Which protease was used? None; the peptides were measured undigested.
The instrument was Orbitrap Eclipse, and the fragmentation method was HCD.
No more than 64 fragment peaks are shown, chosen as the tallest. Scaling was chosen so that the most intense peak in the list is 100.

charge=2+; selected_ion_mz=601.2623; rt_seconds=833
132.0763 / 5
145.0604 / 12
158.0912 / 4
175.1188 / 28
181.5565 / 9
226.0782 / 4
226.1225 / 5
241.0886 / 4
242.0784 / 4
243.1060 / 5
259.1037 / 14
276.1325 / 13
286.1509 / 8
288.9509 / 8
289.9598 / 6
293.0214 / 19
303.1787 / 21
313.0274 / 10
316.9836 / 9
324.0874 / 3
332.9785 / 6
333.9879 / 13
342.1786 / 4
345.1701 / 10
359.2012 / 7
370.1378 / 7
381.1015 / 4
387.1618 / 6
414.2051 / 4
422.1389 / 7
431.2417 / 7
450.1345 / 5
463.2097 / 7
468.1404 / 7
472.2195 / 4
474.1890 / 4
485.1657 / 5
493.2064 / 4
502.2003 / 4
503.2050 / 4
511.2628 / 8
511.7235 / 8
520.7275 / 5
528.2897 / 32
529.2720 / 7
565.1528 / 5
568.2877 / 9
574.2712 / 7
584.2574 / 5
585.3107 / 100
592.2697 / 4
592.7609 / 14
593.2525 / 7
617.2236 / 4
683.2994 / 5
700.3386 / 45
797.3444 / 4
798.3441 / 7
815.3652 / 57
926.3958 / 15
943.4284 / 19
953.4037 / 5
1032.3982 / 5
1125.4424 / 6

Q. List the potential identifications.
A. SGNQDDGPQQR (prob. 0.99)

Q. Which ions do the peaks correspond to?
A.
b2	145.06
y1-NH3	158.09
y1	175.12
b3-H2O	241.09
b3-NH3	242.08
b3	259.10
y2-NH3	286.15
y2	303.18
b4-NH3	370.14
b4	387.16
y3-NH3	414.21
y3	431.24
y8-H2O 2+	463.21
y8 2+	472.22
b5-NH3	485.17
y4-NH3	511.26
y9-NH3 2+	520.73
y4	528.29
y5-NH3	568.29
y5	585.31
b6	617.22
y6	700.34
y7-H2O	797.34
y7-NH3	798.34
y7	815.37
y8-NH3	926.40
y8	943.43

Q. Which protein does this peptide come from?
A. Proline-rich protein 4 (PRR4, Q16378), residues 62 to 72.